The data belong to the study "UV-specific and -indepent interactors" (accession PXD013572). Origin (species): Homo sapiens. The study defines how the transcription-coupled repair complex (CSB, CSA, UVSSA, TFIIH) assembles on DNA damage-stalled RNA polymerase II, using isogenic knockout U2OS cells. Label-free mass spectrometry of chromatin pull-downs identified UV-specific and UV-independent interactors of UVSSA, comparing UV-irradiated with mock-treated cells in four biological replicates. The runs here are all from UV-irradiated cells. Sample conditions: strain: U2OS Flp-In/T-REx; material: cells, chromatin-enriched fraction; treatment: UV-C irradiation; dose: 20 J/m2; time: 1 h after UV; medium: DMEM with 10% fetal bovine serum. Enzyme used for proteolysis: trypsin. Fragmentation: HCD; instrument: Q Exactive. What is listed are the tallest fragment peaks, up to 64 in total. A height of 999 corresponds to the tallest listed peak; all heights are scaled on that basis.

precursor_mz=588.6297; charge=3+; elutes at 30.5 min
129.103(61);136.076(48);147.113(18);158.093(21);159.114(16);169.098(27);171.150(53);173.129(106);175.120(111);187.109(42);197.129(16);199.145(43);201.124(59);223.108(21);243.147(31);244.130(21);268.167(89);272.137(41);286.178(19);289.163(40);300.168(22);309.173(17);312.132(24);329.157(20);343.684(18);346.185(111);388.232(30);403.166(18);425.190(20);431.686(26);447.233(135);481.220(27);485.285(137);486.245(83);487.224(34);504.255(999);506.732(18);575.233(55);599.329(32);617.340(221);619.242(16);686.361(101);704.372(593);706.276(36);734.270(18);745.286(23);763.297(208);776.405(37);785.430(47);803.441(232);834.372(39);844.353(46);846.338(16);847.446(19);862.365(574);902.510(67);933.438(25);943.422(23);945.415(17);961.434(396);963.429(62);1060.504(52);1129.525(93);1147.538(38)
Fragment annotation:
  175.120 y1+ +R
  289.163 y2+ +N
  346.185 y3+ +G
  447.233 y4+ +T
  504.255 y5+ +G
  617.340 y6+ +L
  309.173 y6++
  704.372 y7+ +S
  803.441 y8+ +V
  902.510 y9+ +V
  244.130 b2+ +KD
  575.233 b5+ +SED
  706.276 b6+ +M
  763.297 b7+ +G
  862.365 b8+ +V
  431.686 b8++
  961.434 b9+ +V
  481.220 b9++
  1060.504 b10+ +V
  1147.538 b11+ +S
  158.093 y1-NH3+
  272.137 y2-NH3+
  329.157 y3-NH3+
  486.245 y5-H2O+
  487.224 y5-NH3+
  599.329 y6-H2O+
  300.168 y6-H2O++
  686.361 y7-H2O+
  343.684 y7-H2O++
  785.430 y8-H2O+
  745.286 b7-H2O+
  844.353 b8-H2O+
  943.422 b9-H2O+
  1129.525 b11-H2O+
  834.372 a8+
  933.438 a9+
  159.114 internal-VS-CO
  169.098 internal-VS-H2O
  171.150 internal-VV-CO
  173.129 internal-SL-CO
  187.109 internal-VS
  199.145 internal-VV
  201.124 internal-SL
  268.167 internal-VVS-H2O
  286.178 internal-VVS
  403.166 internal-DMGV
Leading candidate: KDSEDMGVVVSLGTGNR
Match probability: 99%
Modified residues: none; Elemental formula: C71H122N22O28S; Calculated mass: 1762.8520 Da; Measured neutral mass: 1762.867 Da